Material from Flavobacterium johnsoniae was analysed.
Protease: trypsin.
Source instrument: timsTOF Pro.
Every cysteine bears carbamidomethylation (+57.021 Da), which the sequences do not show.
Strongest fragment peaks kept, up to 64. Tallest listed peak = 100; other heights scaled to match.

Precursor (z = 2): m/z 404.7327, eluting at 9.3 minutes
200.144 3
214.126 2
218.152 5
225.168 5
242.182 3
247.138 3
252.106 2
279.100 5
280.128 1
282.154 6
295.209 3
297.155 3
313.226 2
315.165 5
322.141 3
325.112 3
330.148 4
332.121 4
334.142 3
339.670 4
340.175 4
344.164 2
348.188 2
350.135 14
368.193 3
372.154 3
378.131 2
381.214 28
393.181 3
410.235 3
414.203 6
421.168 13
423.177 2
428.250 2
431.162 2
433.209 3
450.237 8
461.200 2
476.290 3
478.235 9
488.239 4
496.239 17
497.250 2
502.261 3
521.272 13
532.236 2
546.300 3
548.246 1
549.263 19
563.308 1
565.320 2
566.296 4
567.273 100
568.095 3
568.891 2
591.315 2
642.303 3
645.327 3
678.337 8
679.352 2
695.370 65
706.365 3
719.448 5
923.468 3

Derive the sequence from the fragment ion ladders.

Neutral mass 807.451 Da (precursor m/z 404.7327, 2+).

y ladder (C-terminus first), start = water + proton (19.018):
y2 218.152: +199.134 = a gap consistent with A + K
y3 381.214: +163.062 = Y
y4 496.239: +115.025 = D
y5 567.273: +71.034 = A
y6 695.370: +128.097 = K
Step from the final y ion to the whole peptide (MH+): 113.09 = L/I

Series: b; read from: N-terminus; start: a proton (1.007):
b2 242.182: +241.175 = a gap consistent with K + L/I
b3 313.226: +71.044 = A
b4 428.250: +115.024 = D
b5 591.315: +163.065 = Y
Taking water and the last b ion from MH+ leaves 199.13 = a gap consistent with A + K

These singly charged ions give only part of the sequence: LKADY[199.134]. Read L as L or I.

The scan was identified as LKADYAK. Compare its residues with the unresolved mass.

AK accounts for the 199.134 gap (calc. 199.132).
Whole peptide: calculated 807.449 Da, measured 807.451.

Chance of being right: 98%
Labelled peaks:
| m/z | ion |
|---|---|
| 567.273 | y5 |
| 695.370 | y6 |
| 381.214 | y3 |
| 549.263 | y5-H2O |
| 496.239 | y4 |
| 350.135 | int. ADY |
| 421.168 | int. ADYA |
| 478.235 | y4-H2O |
| 678.337 | y6-NH3 |
| 218.152 | y2 |
| 315.165 | int. KAD |
| 339.670 | y6-NH3(2+) |
| 410.235 | b4-H2O |
| 295.209 | b3-H2O |
| 242.182 | b2 |
| 645.327 | b6-NH3 |
| 348.188 | y6(2+) |
| 428.250 | b4 |
| 591.315 | b5 |
| 313.226 | b3 |